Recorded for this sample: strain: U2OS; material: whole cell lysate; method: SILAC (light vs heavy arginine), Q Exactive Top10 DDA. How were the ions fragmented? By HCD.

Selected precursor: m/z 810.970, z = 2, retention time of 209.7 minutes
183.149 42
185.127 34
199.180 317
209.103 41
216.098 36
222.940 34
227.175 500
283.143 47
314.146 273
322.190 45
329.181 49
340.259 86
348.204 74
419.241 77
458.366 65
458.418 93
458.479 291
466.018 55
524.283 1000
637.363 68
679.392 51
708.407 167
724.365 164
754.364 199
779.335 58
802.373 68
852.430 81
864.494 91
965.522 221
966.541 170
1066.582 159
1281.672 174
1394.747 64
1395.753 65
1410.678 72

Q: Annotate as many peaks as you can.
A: 314.146 y3 +HAS, 524.283 y5 +PL, 637.363 y6 +I, 708.407 y7 +A, 864.494 y9 +GV, 1066.582 y11 +TT, 1281.672 y13 +SQ, 1394.747 y14 +L, 227.175 b2 +IL, 340.259 b3 +L, 199.180 a2, 185.127 AI internal, 209.103 HA internal, 216.098 SQ internal, 329.181 LSQ internal, 348.204 PLH internal, 419.241 PLHA internal, 1395.753 y14 13C

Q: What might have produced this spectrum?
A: ILLSQTTGVAIPLHAS
ID confidence: confident

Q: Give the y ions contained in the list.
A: y3, y5, y6, y7, y9, y11, y13 and y14.

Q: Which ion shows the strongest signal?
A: The ion y5 accounts for m/z 524.283: the last 5 residues (PLHAS), charge 1+.

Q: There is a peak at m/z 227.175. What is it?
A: m/z 227.175 = b2; the first 2 residues (IL), charge 1+.